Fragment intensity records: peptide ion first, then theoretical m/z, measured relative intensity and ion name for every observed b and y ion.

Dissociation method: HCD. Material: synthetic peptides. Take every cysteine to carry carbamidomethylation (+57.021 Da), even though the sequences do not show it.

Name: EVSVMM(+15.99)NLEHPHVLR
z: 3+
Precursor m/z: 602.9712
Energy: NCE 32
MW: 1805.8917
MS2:
{175.119, 190} = y1
{229.118, 190} = b2
{262.669, 10} = y4(2+)
{288.203, 170} = y2
{311.195, 110} = y5(2+)
{316.150, 60} = b3
{379.725, 90} = y6(2+)
{387.271, 90} = y3
{444.246, 50} = y7(2+)
{500.788, 70} = y8(2+)
{524.330, 90} = y4
{557.809, 290} = y9(2+)
{621.383, 1000} = y5
{631.327, 560} = y10(2+)
{696.847, 990} = y11(2+)
{746.382, 160} = y12(2+)
{758.442, 530} = y6
{789.898, 610} = y13(2+)
{839.432, 10} = y14(2+)
{887.485, 280} = y7
{1000.569, 80} = y8
{1114.612, 120} = y9
{1261.647, 20} = y10

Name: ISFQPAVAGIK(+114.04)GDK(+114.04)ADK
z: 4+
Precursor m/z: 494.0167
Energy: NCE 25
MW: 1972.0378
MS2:
{147.113, 40} = y1
{201.123, 100} = b2
{262.140, 50} = y2
{288.161, 20} = y4(2+)
{333.177, 40} = y3
{348.192, 20} = b3
{410.886, 50} = y10(3+)
{443.909, 40} = y11(3+)
{476.250, 580} = b4
{495.254, 230} = y7(2+)
{499.939, 110} = y13(3+)
{551.796, 110} = y8(2+)
{571.309, 20} = b15(3+)
{573.303, 190} = b5
{575.315, 70} = y4
{580.307, 560} = y9(2+)
{615.826, 1000} = y10(2+)
{620.659, 20} = y16(3+)
{644.340, 360} = b6
{665.360, 790} = y11(2+)
{700.878, 70} = y12(2+)
{743.409, 100} = b7
{747.363, 280} = y6
{749.405, 410} = y13(2+)
{813.434, 20} = y14(2+)
{989.501, 140} = y7
{1159.607, 20} = y9

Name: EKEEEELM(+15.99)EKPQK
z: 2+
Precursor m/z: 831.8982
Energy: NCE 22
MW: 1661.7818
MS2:
{258.145, 125} = b2
{372.224, 1000} = y3
{387.187, 188} = b3
{500.319, 438} = y4
{516.230, 94} = b4
{629.362, 125} = y5
{645.273, 125} = b5
{703.329, 406} = y11(2+)
{758.845, 312} = b12(2+)
{767.377, 312} = y12(2+)
{774.315, 156} = b6
{776.397, 125} = y6
{887.399, 125} = b7
{889.481, 188} = y7
{1018.524, 188} = y8
{1034.435, 94} = b8
{1147.566, 188} = y9
{1163.477, 375} = b9
{1276.609, 156} = y10
{1291.572, 562} = b10
{1405.651, 250} = y11

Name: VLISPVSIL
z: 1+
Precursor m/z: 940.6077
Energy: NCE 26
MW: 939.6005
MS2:
{213.160, 70} = b2
{326.244, 70} = b3
{332.218, 40} = y3
{413.276, 180} = b4
{510.329, 150} = b5
{528.339, 1000} = y5
{609.397, 240} = b6
{615.371, 390} = y6
{696.429, 350} = b7
{728.455, 50} = y7
{809.513, 240} = b8

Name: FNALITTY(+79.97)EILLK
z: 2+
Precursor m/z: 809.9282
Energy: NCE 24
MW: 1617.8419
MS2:
{147.113, 30} = y1
{260.197, 60} = y2
{262.119, 160} = b2
{333.156, 440} = b3
{373.281, 40} = y3
{446.240, 330} = b4
{559.324, 160} = b5
{643.854, 20} = y10(2+)
{679.373, 30} = y11(2+)
{858.437, 60} = y6
{959.485, 130} = y7
{1060.533, 1000} = y8
{1173.617, 560} = y9
{1286.701, 120} = y10
{1357.738, 130} = y11

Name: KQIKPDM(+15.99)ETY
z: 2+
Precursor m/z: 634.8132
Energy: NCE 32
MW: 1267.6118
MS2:
{182.081, 841} = y1
{257.161, 341} = b2
{283.129, 1000} = y2
{370.245, 977} = b3
{493.752, 409} = b8(2+)
{498.340, 637} = b4
{544.276, 500} = b9(2+)
{559.207, 68} = y4
{710.420, 364} = b6
{771.287, 909} = y6
{857.455, 114} = b7
{899.382, 364} = y7
{986.498, 341} = b8
{1012.466, 409} = y8
{1087.545, 68} = b9
{1140.524, 182} = y9

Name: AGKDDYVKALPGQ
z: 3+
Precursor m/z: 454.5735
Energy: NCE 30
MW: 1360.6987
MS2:
{129.066, 114} = b2
{147.076, 1000} = y1
{204.098, 352} = y2
{301.151, 625} = y3
{372.188, 193} = b4
{439.224, 148} = b8(2+)
{474.743, 489} = b9(2+)
{487.215, 216} = b5
{495.766, 182} = y9(2+)
{531.285, 886} = b10(2+)
{608.322, 182} = b12(2+)
{613.367, 136} = y6
{650.278, 466} = b6
{749.346, 534} = b7
{877.441, 170} = b8
{990.525, 159} = y9